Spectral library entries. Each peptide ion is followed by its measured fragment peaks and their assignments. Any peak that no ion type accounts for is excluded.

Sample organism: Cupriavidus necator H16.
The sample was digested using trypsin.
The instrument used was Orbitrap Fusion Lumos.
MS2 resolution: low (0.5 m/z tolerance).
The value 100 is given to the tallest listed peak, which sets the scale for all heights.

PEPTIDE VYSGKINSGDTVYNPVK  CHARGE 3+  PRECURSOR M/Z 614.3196
235.0:100 <a2>
263.0:35 <b2>
343.1:53 <y3>
620.3:38 <y5>
621.3:17 <y5 isotope>
717.7:18 <y13++>
719.3:26 <y6>
746.3:25 <y14++>
789.8:50 <y15++>
820.3:19 <y7>
862.3:21 <y16-H2O++>
871.2:27 <y16++>
935.3:18 <y8>
992.3:18 <y9>
1079.3:16 <y10>
1104.4:28 <b11-H2O>
1193.4:19 <y11>
1306.5:30 <y12>
Estimated confidence: almost certain